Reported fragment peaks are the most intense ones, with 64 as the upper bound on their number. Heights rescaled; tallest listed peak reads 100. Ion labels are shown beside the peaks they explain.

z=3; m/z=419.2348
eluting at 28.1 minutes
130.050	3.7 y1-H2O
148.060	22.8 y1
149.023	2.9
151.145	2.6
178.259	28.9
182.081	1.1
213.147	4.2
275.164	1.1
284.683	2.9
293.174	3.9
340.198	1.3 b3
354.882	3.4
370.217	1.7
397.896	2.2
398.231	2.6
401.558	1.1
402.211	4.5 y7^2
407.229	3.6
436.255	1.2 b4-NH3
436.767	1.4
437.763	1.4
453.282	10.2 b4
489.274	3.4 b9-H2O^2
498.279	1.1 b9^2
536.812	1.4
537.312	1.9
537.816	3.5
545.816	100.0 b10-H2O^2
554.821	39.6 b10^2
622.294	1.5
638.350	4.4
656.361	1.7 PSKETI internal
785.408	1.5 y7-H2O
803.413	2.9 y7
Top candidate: KNPLPSKETIE
Probability: 90%
Mods: none | Chemical formula: C55H94N14O19 | Calculated monoisotopic mass: 1254.6820 Da | Explained intensity: 71% | Cleavages seen: 4 of 10 | From protein: Thymosin beta-4 (TMSB4X, P62328) | Protein positions: 26-36 | Taxon: Homo sapiens | Precursor neutral mass: 1254.683 Da | Residues the ladder does not order: K1-P3, P5-T9

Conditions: Taxon: Homo sapiens. Digestion protocol: none (no protease). Note that the data were acquired on Orbitrap Fusion Lumos with CID fragmentation.